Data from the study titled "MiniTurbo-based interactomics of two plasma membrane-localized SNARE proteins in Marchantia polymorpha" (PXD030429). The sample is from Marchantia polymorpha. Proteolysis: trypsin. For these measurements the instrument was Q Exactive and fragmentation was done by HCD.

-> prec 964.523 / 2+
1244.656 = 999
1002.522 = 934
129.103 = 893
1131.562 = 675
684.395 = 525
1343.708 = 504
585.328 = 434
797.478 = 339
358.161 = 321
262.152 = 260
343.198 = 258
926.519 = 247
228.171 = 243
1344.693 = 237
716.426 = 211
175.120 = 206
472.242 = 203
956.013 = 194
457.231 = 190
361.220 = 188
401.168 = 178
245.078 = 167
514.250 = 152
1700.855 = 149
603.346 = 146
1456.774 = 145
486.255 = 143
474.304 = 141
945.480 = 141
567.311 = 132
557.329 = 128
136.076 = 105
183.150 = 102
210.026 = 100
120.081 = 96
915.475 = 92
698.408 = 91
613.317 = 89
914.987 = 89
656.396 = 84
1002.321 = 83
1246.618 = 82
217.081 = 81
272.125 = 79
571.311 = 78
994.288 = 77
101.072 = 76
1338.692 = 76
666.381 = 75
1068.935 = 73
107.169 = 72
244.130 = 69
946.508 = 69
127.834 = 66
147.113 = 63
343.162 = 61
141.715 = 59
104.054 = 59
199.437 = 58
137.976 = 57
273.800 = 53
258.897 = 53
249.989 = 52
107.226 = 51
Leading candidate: VKDELVLEGNDIELVSR (0.99)
Backbone bonds with an ion: 14 of 16; Measured neutral mass: 1927.031 Da; Residues the ladder does not order: G9-D11
Fragment matches:
| m/z | ion |
|---|---|
| 175.120 | y1 |
| 217.081 | internal DE-CO |
| 228.171 | b2 |
| 244.130 | internal KD |
| 245.078 | internal DE |
| 262.152 | y2 |
| 343.162 | internal NDI |
| 343.198 | b3 |
| 358.161 | internal DEL |
| 361.220 | y3 |
| 457.231 | internal DELV |
| 472.242 | b4 |
| 474.304 | y4 |
| 486.255 | internal KDEL |
| 557.329 | a5 |
| 567.311 | b5-H2O |
| 585.328 | b5 |
| 603.346 | y5 |
| 656.396 | a6 |
| 666.381 | b6-H2O |
| 684.395 | b6 |
| 716.426 | y6 |
| 797.478 | b7 |
| 914.987 | y16(2+) |
| 926.519 | b8 |
| 956.013 | precursor-NH3(2+) |
| 1002.522 | y9 |
| 1131.562 | y10 |
| 1244.656 | y11 |
| 1343.708 | y12 |
| 1700.855 | y15 |